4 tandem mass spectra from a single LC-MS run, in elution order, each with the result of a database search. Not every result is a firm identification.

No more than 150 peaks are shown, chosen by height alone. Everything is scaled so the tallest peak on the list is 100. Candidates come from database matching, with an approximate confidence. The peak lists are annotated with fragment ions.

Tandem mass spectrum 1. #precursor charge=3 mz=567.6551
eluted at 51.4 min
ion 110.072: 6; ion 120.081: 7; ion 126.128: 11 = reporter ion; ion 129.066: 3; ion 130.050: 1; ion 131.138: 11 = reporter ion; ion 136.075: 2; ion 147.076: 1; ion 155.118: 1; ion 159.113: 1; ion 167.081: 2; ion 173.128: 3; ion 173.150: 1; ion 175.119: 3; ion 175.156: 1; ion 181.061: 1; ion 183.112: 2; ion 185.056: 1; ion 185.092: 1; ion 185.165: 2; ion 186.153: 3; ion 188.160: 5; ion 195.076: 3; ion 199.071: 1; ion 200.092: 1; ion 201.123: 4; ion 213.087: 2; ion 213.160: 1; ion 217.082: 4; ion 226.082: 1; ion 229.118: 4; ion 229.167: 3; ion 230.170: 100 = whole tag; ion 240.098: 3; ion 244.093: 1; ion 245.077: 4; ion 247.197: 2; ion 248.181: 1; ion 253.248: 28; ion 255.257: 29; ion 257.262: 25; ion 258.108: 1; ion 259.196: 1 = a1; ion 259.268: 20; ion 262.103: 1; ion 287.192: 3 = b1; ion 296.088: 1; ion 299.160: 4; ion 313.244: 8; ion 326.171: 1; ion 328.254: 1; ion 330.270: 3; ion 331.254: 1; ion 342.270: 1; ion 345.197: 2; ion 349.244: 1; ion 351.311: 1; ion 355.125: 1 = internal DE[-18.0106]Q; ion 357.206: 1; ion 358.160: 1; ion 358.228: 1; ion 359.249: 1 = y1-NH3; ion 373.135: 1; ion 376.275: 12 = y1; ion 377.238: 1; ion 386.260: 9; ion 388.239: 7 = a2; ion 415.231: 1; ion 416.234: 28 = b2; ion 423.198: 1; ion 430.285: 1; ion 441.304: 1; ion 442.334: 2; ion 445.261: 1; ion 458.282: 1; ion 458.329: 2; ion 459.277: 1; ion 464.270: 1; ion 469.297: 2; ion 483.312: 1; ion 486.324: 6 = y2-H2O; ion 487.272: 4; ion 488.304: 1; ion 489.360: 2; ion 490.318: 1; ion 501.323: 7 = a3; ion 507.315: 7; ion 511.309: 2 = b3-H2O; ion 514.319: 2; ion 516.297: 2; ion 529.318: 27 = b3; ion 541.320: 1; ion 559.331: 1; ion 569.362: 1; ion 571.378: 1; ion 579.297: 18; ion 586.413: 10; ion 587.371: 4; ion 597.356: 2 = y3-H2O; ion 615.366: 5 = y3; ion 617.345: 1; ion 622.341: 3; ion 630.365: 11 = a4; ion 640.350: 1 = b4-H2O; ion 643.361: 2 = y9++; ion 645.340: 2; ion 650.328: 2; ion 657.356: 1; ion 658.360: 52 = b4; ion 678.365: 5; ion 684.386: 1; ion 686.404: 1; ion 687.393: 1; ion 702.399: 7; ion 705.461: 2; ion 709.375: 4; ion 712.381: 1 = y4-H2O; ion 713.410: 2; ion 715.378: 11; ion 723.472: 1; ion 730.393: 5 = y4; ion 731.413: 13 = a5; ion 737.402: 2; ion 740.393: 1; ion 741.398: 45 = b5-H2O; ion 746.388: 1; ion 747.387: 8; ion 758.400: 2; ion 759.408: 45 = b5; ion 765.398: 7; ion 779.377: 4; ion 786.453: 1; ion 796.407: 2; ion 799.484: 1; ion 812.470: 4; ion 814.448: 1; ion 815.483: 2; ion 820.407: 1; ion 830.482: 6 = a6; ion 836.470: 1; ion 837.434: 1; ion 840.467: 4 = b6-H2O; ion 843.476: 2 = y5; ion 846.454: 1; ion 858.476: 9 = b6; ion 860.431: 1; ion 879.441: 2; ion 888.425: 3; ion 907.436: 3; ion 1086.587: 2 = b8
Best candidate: [+229.1629]-GELETVLDE[-18.0106]QK[+229.1629]
Chance of being right: 0.25

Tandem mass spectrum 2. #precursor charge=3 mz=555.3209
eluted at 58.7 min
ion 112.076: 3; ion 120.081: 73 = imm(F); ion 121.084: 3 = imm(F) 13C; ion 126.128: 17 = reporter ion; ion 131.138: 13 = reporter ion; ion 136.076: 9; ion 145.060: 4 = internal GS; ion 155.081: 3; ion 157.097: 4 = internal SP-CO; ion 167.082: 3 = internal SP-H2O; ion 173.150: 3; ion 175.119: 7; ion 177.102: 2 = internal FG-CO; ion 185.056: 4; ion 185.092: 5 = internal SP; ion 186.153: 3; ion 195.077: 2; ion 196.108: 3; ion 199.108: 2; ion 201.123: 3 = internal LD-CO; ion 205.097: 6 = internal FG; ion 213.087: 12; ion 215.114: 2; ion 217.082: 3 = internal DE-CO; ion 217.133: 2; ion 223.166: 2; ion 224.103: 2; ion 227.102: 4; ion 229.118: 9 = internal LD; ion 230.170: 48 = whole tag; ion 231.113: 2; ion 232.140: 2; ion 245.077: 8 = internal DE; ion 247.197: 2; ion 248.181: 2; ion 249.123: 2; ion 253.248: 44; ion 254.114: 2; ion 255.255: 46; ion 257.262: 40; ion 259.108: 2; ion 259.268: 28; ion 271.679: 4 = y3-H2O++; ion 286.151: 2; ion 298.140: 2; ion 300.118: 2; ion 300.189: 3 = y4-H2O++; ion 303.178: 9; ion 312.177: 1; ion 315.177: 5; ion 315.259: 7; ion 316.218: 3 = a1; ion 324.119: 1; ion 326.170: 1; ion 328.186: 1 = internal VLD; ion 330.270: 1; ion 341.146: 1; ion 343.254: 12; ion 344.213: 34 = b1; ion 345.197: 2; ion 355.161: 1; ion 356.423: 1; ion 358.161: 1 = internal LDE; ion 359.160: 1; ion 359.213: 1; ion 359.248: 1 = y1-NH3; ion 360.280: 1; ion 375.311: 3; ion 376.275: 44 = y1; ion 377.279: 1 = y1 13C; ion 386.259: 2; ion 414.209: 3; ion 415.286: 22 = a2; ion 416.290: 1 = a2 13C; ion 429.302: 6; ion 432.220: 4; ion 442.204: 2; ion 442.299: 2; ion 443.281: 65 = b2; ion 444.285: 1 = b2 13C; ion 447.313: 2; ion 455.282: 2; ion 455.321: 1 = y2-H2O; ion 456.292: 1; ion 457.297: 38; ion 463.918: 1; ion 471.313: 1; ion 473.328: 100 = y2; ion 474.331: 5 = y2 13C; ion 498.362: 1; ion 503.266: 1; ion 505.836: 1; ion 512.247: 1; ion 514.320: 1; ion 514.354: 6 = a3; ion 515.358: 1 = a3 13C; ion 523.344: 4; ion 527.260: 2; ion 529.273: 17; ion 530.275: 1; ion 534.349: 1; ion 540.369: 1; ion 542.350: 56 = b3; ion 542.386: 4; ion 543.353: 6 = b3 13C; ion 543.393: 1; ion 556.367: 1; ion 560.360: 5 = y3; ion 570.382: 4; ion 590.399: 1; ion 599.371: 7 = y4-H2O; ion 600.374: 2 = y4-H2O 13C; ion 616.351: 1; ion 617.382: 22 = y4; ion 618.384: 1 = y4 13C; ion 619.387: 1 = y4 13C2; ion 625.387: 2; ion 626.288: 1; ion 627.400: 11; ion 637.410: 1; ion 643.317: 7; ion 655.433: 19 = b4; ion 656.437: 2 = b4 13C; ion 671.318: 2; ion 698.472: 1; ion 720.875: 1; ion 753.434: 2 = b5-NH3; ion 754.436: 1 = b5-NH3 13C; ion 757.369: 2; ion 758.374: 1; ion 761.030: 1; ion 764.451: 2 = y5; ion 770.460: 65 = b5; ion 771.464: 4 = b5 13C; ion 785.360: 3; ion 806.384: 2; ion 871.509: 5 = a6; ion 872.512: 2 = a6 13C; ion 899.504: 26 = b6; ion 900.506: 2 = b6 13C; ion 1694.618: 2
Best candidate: [+229.1629]-NVVLDEFGSPK[+229.1629] as its M+1 isotope
Chance of being right: 0.99
Share of listed intensity explained: 63%

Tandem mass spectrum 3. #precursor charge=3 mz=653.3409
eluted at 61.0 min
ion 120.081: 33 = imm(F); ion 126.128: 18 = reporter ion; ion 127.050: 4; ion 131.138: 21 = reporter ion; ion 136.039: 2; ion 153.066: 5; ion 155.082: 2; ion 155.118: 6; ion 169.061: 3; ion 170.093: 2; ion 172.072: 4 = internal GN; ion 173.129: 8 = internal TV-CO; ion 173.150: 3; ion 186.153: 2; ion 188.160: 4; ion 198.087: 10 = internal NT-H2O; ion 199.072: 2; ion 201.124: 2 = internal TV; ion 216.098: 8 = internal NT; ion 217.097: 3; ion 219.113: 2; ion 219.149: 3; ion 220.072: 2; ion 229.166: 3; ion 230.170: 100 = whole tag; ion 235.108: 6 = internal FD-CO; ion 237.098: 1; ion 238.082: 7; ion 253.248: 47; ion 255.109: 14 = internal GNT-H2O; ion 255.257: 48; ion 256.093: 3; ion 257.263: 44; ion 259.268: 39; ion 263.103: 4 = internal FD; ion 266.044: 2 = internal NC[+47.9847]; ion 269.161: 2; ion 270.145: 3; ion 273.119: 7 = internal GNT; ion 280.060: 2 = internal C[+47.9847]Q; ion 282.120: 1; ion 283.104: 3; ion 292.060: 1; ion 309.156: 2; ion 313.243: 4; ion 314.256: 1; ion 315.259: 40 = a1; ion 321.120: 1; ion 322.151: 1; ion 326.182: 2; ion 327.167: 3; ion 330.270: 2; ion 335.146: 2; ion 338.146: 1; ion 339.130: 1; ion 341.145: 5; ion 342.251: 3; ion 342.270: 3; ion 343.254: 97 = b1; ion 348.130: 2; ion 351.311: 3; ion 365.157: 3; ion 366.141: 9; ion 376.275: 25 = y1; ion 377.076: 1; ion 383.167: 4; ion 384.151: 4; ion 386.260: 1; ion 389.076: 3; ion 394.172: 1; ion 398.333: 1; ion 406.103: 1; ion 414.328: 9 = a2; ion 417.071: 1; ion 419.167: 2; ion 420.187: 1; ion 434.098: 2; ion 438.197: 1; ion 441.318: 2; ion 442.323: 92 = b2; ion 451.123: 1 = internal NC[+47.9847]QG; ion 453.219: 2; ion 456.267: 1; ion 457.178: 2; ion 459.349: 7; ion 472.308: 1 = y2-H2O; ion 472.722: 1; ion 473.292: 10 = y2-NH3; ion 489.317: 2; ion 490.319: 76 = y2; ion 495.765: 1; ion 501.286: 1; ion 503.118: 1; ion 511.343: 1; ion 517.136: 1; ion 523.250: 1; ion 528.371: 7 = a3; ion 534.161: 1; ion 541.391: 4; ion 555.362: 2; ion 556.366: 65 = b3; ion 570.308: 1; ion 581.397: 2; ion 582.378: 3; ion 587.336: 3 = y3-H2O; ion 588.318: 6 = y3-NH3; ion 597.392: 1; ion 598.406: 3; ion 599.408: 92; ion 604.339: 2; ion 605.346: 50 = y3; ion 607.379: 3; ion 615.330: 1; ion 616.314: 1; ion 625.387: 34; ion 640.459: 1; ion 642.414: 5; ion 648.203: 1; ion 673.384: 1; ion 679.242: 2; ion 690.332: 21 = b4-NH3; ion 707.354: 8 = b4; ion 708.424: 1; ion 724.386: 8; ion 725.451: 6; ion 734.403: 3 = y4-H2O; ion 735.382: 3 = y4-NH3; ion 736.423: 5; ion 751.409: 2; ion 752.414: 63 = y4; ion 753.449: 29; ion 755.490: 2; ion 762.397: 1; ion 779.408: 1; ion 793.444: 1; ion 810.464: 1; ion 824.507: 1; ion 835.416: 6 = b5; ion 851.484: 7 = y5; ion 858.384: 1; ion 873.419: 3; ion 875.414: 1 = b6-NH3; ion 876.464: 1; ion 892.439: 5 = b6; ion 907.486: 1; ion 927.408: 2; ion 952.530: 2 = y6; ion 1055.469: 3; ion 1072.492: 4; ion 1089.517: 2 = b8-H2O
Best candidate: [+229.1629]-IVNC[+47.9847]QGNTVFDNK[+229.1629]
Chance of being right: 0.40

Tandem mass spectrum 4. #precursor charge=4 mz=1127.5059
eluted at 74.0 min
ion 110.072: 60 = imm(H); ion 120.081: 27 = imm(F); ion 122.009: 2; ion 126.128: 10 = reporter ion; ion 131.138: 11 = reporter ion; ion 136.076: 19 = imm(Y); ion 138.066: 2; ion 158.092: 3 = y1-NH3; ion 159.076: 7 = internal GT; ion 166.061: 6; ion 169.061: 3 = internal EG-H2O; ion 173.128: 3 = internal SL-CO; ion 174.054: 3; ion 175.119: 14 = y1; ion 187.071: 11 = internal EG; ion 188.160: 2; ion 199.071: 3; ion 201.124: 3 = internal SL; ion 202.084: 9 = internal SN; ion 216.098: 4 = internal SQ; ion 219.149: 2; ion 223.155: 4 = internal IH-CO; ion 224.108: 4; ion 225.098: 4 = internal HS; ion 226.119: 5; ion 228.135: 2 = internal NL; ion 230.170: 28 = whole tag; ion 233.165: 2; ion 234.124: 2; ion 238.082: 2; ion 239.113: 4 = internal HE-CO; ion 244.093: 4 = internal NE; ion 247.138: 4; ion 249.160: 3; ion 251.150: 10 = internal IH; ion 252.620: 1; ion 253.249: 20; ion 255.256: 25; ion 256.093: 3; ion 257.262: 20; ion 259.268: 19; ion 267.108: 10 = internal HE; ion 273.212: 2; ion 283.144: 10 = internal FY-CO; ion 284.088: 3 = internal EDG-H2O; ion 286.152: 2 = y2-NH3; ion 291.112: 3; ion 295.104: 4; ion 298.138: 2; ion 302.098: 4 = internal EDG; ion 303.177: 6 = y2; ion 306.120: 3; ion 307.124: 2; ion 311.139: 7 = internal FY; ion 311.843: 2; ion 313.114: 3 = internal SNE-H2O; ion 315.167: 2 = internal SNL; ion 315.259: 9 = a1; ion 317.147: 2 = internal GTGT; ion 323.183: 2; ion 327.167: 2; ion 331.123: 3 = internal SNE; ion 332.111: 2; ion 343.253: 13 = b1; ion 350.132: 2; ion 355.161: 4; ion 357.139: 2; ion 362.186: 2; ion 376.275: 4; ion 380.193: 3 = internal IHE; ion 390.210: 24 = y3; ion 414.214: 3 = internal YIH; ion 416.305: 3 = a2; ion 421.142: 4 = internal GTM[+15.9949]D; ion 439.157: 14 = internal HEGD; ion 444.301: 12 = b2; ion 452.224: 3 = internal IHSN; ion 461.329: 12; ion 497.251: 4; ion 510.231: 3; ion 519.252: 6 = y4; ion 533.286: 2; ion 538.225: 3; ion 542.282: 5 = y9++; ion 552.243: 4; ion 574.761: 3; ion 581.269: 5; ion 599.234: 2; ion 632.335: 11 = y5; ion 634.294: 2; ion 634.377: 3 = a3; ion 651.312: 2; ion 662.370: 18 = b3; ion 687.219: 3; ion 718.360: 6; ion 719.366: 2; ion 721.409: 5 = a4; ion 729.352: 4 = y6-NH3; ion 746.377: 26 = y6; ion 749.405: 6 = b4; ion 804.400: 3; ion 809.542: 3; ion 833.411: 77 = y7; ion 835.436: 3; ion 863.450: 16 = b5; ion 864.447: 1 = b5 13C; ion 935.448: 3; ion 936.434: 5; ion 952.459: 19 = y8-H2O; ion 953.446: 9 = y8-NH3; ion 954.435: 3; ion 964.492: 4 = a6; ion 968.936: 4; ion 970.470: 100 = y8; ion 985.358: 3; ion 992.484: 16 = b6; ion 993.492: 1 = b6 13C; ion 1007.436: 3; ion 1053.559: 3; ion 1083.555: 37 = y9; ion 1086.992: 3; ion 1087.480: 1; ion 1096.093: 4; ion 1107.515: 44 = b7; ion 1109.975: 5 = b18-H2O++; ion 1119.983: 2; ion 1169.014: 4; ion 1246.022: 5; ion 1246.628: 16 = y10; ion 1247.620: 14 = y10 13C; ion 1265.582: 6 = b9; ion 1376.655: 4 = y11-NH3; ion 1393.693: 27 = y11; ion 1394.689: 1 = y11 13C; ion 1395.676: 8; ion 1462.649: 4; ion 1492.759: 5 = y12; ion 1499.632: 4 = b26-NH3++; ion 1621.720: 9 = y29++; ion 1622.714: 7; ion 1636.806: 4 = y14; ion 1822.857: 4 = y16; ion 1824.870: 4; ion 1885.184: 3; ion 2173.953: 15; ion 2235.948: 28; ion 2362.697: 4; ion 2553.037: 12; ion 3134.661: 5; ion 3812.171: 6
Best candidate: [+229.1629]-LTW[+31.9898]SNEDGTGTM[+15.9949]DIHEGDVC[+45.9877]SLGEGSVFYIHSNLESQR
Chance of being right: 0.30
Other possibilities: [+229.1629]-LTW[+31.9898]SNEDGTGTMDIH[+15.9949]EGDVC[+45.9877]SLGEGSVFYIHSNLESQR (prob. 0.10)

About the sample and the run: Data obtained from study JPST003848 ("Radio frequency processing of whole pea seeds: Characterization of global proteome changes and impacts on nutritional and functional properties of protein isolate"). The analysed material came from Lathyrus oleraceus subsp. oleraceus. Recorded for this sample: material: seed protein isolate. Digestion protease: trypsin. Instrument of acquisition: Q Exactive.